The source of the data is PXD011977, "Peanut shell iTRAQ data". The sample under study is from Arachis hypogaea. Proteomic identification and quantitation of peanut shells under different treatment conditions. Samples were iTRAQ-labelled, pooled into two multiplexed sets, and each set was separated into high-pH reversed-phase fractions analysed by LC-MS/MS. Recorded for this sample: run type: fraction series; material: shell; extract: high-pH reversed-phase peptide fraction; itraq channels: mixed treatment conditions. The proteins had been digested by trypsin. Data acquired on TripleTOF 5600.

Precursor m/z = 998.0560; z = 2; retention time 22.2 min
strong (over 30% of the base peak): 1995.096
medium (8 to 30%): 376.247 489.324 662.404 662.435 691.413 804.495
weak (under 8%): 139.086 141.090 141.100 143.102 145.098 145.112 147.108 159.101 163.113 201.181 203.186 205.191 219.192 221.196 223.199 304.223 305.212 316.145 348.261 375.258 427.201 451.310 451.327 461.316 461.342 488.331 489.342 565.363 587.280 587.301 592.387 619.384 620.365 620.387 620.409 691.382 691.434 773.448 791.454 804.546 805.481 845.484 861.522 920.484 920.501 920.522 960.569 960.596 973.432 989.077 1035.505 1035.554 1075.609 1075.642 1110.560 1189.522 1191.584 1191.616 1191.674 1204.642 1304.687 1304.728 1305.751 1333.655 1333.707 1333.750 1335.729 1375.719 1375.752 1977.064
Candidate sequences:
#1 (+304.21)-AIMAIGVDEEPNK(+304.21) [99%]
Modifications: an iTRAQ 8-plex tag on the N-terminus and an iTRAQ 8-plex tag on K13 | Precursor error: +0.3 ppm | Matched intensity: 62% | Cleavages seen: 12 of 12 | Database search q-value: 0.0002 | Neutral mass: 1994.097 Da | Order taken from the database: none
Fragment matches: 451.310 = y1, 565.363 = y2, 662.404 = y3, 791.454 = y4, 920.501 = y5, 1191.616 = y8, 1304.687 = y9, 1375.752 = y10, 376.247 = b1, 489.342 = b2, 620.365 = b3, 691.413 = b4, 804.495 = b5, 861.522 = b6, 960.596 = b7, 1075.609 = b8, 1204.642 = b9, 1333.707 = b10, 773.448 = y4-H2O, 587.301 = y8-H2O++, 348.261 = a1, 461.342 = a2, 592.387 = a3, 1995.096 = precursor, 305.212 = intact tag